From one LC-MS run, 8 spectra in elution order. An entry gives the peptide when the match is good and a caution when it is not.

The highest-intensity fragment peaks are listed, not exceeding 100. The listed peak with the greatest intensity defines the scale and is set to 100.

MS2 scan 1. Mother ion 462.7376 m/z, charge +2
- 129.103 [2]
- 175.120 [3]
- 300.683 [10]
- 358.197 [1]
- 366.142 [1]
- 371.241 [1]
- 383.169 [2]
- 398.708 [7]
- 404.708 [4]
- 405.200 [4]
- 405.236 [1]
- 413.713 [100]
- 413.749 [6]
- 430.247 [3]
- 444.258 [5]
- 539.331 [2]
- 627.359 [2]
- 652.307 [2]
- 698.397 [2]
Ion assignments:
175.120	y1
413.749	parent-H3PO4 2+
627.359	y6-H3PO4
698.397	y7-H3PO4
Rank 1: KAS(+79.97)AAQLR
Probability: 90%
Calculated monoisotopic mass: 923.4590 Da
Protein: NEDD8-conjugating enzyme Ubc12 (UBE2M, P61081)
Neutral mass: 923.461 Da

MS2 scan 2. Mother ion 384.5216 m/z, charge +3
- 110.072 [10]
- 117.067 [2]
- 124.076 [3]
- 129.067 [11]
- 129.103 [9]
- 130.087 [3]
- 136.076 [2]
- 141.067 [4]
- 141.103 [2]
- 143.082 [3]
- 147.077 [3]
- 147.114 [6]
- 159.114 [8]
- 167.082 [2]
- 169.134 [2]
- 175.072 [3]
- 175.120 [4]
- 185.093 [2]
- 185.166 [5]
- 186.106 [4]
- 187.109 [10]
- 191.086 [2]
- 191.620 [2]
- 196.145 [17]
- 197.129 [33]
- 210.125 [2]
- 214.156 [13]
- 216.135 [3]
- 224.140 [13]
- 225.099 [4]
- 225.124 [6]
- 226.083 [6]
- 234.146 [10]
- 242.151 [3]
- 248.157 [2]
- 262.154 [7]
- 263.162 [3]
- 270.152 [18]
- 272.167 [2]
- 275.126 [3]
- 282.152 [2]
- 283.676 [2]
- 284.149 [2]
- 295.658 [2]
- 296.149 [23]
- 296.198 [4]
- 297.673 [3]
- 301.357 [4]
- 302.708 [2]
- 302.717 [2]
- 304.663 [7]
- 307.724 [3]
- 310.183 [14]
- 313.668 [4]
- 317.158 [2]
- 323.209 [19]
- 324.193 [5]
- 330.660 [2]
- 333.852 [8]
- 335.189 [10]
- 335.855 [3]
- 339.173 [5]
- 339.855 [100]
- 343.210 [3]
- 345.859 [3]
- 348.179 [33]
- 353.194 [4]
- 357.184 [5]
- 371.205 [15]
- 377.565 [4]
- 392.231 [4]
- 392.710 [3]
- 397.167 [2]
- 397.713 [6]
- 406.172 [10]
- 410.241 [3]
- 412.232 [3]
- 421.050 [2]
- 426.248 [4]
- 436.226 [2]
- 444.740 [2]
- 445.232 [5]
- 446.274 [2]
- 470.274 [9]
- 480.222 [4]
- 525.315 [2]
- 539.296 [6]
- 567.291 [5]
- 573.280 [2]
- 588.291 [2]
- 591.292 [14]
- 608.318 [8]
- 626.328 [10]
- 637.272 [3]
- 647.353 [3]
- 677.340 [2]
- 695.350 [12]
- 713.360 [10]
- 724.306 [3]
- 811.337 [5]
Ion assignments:
110.072	Imm-H
129.103	y1-H2O
130.087	y1-NH3
147.114	y1
186.106	y3 2+
214.156	a2
216.135	y2-H2O
224.140	b2-H2O
225.124	b2-NH3
234.146	y2
242.151	b2
270.152	y5-H3PO4 2+
313.668	y6-H3PO4 2+
323.209	b3-H2O
324.193	b3-NH3
353.194	y3-H2O
357.184	y7-H3PO4 2+
371.205	y3
397.167	y7-H2O 2+
406.172	y7 2+
410.241	b4-H2O
470.274	y4
539.296	y5-H3PO4
626.328	y6-H3PO4
637.272	y5
713.360	y7-H3PO4
724.306	y6
811.337	y7
Rank 1: QLVSSS(+79.97)VHSK
Probability: 98%
Calculated monoisotopic mass: 1150.5384 Da
Protein: Cdc42 effector protein 4 (CDC42EP4, Q9H3Q1)
Neutral mass: 1150.543 Da

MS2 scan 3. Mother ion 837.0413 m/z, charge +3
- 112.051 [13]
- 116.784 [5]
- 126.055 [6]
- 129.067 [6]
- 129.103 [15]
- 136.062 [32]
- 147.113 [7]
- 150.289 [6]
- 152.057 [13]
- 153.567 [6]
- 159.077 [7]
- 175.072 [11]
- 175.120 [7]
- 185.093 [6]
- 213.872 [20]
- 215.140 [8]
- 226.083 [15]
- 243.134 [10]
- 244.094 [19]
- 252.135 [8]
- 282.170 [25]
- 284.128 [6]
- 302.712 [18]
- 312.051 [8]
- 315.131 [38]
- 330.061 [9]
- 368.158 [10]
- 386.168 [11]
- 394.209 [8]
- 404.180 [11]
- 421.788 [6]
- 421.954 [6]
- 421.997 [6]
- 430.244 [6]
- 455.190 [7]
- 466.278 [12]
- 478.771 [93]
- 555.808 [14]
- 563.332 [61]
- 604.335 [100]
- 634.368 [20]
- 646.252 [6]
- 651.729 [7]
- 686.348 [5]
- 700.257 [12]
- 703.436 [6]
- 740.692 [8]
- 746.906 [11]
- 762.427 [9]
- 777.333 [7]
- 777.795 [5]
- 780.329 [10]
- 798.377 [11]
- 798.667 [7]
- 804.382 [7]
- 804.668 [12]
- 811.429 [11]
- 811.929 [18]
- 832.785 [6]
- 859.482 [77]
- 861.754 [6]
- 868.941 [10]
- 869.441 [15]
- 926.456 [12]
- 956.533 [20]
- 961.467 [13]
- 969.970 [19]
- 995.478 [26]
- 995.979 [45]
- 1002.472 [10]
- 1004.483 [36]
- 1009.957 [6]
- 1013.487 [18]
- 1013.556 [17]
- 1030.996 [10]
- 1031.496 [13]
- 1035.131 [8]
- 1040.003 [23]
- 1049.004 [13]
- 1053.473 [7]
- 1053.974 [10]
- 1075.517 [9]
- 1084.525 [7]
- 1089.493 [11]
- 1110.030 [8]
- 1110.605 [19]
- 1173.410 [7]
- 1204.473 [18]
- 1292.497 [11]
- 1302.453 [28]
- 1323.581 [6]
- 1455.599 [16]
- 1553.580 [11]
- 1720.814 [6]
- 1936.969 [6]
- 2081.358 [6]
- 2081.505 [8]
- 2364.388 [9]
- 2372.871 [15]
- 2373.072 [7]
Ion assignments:
129.067	int. GA
159.077	int. SA
175.072	b2
175.120	y1
244.094	b3-H2O
252.135	int. PPG
282.170	y5 2+
315.131	b4-H2O
386.168	b5-H2O
394.209	int. PPGAA
404.180	b5
430.244	y9 2+
466.278	y4
478.771	y10 2+
555.808	y12 2+
563.332	y5
604.335	y13 2+
634.368	y6
651.729	b12 2+
700.257	b13 2+
746.906	y15 2+
762.427	y8
804.382	parent-H3PO4 3+
811.429	y16 2+
811.929	y16 2+ M+1
859.482	y9
868.941	y17 2+
869.441	y17 2+ M+1
926.456	y18 2+
956.533	y10
961.467	y19-NH3 2+
969.970	y19 2+
1004.483	y20-H3PO4 2+
1013.556	y11
1040.003	y21-H3PO4 2+
1053.473	y20 2+
1053.974	y20 2+ M+1
1075.517	y22-H3PO4 2+
1110.605	y12
1173.410	b11
1204.473	b12-H3PO4
1302.453	b12
1455.599	b15-H3PO4
1553.580	b15
Rank 1: SSSAAS(+79.97)SDDEREPPGPPGAAPPPPR
Probability: 55%
Also possible: SSSAASS(+79.97)DDEREPPGPPGAAPPPPR - 40%
The peaks do not settle the modification site.
Protein: PiggyBac transposable element-derived protein 5 (PGBD5, Q8N414)
Neutral mass: 2508.102 Da

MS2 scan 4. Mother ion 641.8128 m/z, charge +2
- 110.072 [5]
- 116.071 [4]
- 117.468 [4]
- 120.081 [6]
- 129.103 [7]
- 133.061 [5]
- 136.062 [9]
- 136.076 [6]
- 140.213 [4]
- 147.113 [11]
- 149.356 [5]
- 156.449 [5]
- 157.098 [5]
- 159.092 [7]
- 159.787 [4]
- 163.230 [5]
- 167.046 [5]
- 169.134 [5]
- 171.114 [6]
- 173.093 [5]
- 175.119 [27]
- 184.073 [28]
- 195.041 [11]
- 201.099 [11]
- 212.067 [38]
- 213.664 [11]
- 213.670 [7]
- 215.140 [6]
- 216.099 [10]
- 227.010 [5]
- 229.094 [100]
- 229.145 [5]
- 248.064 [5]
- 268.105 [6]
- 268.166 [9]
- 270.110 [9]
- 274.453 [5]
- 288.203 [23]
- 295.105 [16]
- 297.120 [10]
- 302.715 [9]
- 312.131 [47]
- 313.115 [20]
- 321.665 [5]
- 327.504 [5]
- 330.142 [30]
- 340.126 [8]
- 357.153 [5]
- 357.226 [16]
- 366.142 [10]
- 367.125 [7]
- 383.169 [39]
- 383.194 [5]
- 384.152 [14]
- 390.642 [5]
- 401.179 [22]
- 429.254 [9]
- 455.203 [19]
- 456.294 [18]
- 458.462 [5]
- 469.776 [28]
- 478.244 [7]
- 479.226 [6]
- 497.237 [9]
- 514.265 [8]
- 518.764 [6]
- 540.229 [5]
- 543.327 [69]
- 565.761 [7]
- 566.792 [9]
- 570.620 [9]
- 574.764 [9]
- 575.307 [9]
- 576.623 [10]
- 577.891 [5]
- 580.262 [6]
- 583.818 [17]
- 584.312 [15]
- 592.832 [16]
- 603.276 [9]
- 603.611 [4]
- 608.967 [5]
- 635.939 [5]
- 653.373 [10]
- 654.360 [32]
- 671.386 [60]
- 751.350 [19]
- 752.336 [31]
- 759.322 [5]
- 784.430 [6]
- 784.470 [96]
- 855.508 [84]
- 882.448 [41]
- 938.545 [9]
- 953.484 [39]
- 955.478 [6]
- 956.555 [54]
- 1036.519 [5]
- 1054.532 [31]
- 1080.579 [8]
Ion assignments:
173.093	int. TA
175.119	y1
201.099	a2
212.067	b2-NH3
216.099	int. NT
229.094	b2
288.203	y2
312.131	b3-H2O
313.115	b3-NH3
330.142	b3
357.226	y3-H3PO4
383.169	b4-H2O
384.152	b4-NH3
401.179	b4
455.203	y3
456.294	y4-H3PO4
497.237	b5-NH3
514.265	b5
518.764	y9-H2O 2+
543.327	y5-H3PO4
671.386	y6-H3PO4
751.350	y6-H2O
752.336	y6-NH3
784.470	y7-H3PO4
855.508	y8-H3PO4
882.448	y7
953.484	y8
956.555	y9-H3PO4
1036.519	y9-H2O
1054.532	y9
Rank 1: NNTALQSVS(+79.97)LR
Probability: 99%
Calculated monoisotopic mass: 1281.6078 Da
Protein: Rho guanine nucleotide exchange factor 2 (ARHGEF2, Q92974)
Neutral mass: 1281.611 Da

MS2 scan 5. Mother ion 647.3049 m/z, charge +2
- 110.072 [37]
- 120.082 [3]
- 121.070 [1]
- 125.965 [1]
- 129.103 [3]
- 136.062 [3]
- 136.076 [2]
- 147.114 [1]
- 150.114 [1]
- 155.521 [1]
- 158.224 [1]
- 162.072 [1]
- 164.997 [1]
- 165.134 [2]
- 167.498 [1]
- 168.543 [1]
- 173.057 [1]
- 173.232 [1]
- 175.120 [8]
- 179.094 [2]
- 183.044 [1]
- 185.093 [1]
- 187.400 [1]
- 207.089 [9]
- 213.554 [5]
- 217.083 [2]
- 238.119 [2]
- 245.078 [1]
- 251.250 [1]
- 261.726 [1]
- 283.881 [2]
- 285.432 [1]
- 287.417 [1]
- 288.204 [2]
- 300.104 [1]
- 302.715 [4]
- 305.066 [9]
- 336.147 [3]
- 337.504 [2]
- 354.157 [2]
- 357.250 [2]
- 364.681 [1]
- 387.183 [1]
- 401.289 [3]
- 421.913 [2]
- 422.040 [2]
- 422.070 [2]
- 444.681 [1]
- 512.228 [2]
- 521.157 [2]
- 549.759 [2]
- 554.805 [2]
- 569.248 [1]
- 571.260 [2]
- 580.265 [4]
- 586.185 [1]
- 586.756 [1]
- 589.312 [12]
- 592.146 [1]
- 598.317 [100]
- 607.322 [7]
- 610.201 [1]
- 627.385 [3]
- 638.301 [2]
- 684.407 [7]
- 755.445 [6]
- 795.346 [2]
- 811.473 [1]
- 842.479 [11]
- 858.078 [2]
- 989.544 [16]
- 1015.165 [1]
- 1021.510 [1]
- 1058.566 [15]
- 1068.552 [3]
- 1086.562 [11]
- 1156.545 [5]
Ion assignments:
110.072	Imm-H
120.082	Imm-F
175.120	y1
207.089	b2-H3PO4
288.204	y2
305.066	b2
354.157	b3-H3PO4
401.289	y3
512.228	b5-H3PO4
521.157	b4-H2O
569.248	b6-H3PO4
598.317	parent-H3PO4 2+
610.201	b5
627.385	y5
638.301	parent-H2O 2+
684.407	y6
755.445	y7
795.346	b8-H3PO4
842.479	y8
989.544	y9
1021.510	b10-H3PO4
1058.566	y10-H3PO4
1156.545	y10
Rank 1: HS(+79.97)FSAGPELLR
Probability: 99%
Calculated monoisotopic mass: 1292.5915 Da
Protein: Brefeldin A-inhibited guanine nucleotide-exchange protein 3 (ARFGEF3, Q5TH69)
Neutral mass: 1292.595 Da

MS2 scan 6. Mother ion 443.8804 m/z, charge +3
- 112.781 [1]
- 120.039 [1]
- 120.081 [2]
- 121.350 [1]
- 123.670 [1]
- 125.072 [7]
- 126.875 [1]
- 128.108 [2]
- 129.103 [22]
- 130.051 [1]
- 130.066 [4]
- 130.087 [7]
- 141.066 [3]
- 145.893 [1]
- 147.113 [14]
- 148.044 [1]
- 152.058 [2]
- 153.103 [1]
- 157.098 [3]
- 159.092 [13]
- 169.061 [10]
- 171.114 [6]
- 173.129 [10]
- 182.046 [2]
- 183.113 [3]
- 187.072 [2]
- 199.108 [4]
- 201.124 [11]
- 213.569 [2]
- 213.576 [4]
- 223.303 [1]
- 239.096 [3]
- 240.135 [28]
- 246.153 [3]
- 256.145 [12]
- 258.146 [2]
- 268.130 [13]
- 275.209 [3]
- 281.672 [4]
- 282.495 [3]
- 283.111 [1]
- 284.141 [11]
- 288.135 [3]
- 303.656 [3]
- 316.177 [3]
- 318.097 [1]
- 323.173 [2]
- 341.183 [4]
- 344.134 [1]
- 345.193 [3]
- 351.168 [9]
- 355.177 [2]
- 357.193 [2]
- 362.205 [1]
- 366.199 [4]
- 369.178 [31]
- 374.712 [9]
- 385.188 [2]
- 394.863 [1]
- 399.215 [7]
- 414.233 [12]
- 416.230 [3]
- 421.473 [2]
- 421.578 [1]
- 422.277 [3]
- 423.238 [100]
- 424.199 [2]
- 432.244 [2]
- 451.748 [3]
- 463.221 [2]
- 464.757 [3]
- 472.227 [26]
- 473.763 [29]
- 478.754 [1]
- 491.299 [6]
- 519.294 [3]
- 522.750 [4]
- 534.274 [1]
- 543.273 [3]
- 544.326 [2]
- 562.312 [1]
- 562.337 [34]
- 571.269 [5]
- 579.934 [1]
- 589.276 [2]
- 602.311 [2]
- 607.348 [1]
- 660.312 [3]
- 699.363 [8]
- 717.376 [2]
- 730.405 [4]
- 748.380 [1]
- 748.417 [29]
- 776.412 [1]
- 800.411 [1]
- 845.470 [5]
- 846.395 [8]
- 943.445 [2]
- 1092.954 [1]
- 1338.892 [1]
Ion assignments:
120.081	Imm-F
129.103	y1-H2O
130.087	y1-NH3
147.113	y1
157.098	int. GV
159.092	Imm-W
169.061	b2-H2O
171.114	int. TP-CO
173.129	int. VT-CO
183.113	int. VT-H2O
187.072	b2
199.108	int. TP
201.124	int. VT
246.153	y4-H3PO4 2+
256.145	int. PW-CO
258.146	a3
268.130	b3-H2O
275.209	y2
281.672	y5-H3PO4 2+
284.141	int. PW
355.177	int. PWA
369.178	b4-H2O
374.712	y6-H3PO4 2+
385.188	int. TPW
422.277	y3
423.238	y7-H3PO4 2+
463.221	y7-H2O 2+
472.227	y7 2+
473.763	y8-H3PO4 2+
491.299	y4-H3PO4
522.750	y8 2+
543.273	b10-H3PO4 2+
562.337	y5-H3PO4
571.269	y4-H2O
589.276	y4
660.312	y5
748.417	y6-H3PO4
845.470	y7-H3PO4
846.395	y6
943.445	y7
Rank 1: EGVTPWAS(+79.97)FKK
Probability: 99%
Calculated monoisotopic mass: 1328.6166 Da
Protein: A-kinase anchor protein 12 (AKAP12, Q02952)
Neutral mass: 1328.619 Da

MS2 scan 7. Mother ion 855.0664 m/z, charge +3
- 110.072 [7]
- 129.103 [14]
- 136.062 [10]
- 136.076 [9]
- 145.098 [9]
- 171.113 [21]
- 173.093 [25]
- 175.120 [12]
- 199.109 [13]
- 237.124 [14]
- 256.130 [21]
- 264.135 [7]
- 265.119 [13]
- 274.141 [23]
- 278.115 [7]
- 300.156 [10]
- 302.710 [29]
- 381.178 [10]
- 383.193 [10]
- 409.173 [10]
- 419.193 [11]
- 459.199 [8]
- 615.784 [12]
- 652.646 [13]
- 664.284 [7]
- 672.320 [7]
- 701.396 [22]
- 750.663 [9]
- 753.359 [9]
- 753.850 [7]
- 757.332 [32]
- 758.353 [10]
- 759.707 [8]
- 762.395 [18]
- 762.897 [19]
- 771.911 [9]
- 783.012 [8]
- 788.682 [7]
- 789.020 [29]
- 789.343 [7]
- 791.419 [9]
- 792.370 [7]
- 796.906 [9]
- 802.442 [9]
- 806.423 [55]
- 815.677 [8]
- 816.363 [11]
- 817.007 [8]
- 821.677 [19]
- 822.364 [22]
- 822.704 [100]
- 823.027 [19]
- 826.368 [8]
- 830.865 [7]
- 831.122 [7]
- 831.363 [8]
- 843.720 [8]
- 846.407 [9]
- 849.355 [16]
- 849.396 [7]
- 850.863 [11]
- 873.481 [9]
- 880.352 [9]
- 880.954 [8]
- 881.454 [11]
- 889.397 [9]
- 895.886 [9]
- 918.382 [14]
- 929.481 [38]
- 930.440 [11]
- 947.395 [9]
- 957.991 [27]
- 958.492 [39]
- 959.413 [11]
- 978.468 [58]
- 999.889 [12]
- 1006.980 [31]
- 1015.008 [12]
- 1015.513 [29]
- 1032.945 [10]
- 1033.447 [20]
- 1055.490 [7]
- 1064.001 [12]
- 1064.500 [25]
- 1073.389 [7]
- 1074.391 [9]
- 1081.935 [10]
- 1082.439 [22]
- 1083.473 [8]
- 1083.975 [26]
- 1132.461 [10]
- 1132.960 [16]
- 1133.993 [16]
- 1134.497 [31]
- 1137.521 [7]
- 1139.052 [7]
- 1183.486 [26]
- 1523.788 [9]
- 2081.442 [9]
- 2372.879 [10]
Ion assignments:
110.072	Imm-H
136.076	Imm-Y
145.098	a2
173.093	b2
175.120	y1
256.130	b3-H2O
274.141	b3
419.193	b4-H2O
701.396	y6
762.395	y14 2+
762.897	y14 2+ M+1
796.906	y15-H3PO4 2+
802.442	y7
849.396	parent-NH3 3+
873.481	y8
880.954	y17-H3PO4 2+
881.454	y17-H3PO4 2+ M+1
929.481	y18-H3PO4 2+
957.991	y19-H3PO4 2+
958.492	y19-H3PO4 2+ M+1
978.468	y18 2+
1006.980	y19 2+
1015.008	y20-H3PO4 2+
1015.513	y20-H3PO4 2+ M+1
1055.490	y20-NH3 2+
1064.001	y20 2+
1064.500	y20 2+ M+1
1523.788	y14
Rank 1: TATYNGPPAS(+79.97)PSLSHEATPLSQTR
Probability: 95%
Calculated monoisotopic mass: 2562.1752 Da
Protein: MAP/microtubule affinity-regulating kinase 3 (MARK3, P27448)
Neutral mass: 2562.177 Da

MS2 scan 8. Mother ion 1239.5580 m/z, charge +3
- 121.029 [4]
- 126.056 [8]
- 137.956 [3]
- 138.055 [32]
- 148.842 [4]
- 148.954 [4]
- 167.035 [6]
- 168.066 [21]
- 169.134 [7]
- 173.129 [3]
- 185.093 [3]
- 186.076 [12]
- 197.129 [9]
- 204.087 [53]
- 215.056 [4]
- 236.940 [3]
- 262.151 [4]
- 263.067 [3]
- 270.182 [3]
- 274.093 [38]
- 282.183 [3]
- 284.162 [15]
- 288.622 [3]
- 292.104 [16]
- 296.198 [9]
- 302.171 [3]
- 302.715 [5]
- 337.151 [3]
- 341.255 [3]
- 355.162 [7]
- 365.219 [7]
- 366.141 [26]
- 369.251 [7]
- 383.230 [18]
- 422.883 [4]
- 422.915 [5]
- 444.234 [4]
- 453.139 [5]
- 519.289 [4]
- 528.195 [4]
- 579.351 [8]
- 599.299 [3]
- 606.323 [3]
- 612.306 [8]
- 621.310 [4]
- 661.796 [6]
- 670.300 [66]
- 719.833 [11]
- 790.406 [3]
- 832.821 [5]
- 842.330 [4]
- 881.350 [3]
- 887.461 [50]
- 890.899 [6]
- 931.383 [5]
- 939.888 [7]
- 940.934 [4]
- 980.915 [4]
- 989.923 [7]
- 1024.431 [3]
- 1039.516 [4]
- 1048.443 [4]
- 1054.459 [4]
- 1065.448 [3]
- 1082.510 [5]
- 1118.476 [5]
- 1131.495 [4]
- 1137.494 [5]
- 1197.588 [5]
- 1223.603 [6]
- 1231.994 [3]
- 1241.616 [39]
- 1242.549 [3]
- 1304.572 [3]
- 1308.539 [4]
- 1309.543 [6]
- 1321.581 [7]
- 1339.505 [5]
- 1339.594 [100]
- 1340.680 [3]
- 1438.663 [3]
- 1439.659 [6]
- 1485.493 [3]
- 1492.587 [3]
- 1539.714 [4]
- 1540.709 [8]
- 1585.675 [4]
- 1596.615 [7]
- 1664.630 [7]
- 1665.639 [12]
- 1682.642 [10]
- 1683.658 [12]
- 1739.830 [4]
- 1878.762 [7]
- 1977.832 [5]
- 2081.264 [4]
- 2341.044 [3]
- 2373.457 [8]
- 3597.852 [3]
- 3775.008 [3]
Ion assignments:
169.134	int. PV-CO
185.093	int. PS
197.129	int. PV
262.151	y2
270.182	b3
284.162	int. SPV
296.198	int. PVV
302.171	int. SLT
341.255	a4
369.251	b4
383.230	int. SPVV
444.234	y9 2+
453.139	int. S(+79.97)PST
519.289	y5
606.323	y6
621.310	y13-H3PO4 2+
670.300	y13 2+
719.833	y14 2+
790.406	y8
887.461	y9
1054.459	y10
1065.448	b10
1118.476	b11-H2O
1137.494	y11-H2O
1241.616	y13-H3PO4
1242.549	y12
1308.539	b13
1309.543	b13 M+1
1321.581	y13-H2O
1339.594	y13
1340.680	y14-H3PO4
1438.663	y14
1539.714	y15
1664.630	b17-H2O
1665.639	b17-H2O M+1
1682.642	b17
1683.658	b17 M+1
1739.830	y17
1878.762	b19
1977.832	b20
Rank 1: VGLVEDS(+79.97)PSTAGDGDDSPVVSLTVPSTS(+79.97)PPSSSGLSR
Probability: 80%
Also possible: VGLVEDSPS(+79.97)TAGDGDDSPVVSLTVPSTS(+79.97)PPSSSGLSR - 5%
The peaks do not settle the modification site.
Protein: Phosphofurin acidic cluster sorting protein 1 (PACS1, Q6VY07)
Neutral mass: 3715.652 Da

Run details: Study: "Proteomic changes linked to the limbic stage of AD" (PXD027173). This one is from Homo sapiens. Postmortem brain regions affected in the limbic stage of Alzheimer's disease (Braak III-IV) were compared with control brains by global proteomics, acetylation stoichiometry and phosphoproteomics. The regions are total hippocampus, CA1, entorhinal cortex and perirhinal cortex. Only 7 runs are deposited here, all from Alzheimer's disease tissue, mostly phosphoproteome runs. Sample details: material: brain tissue, perirhinal cortex; clinical group: Alzheimer's disease (Braak stage III-IV); extract: Fe(III)-IMAC phosphopeptide enrichment. Proteins were cut into peptides with trypsin. Data were collected with HCD fragmentation on Q Exactive HF.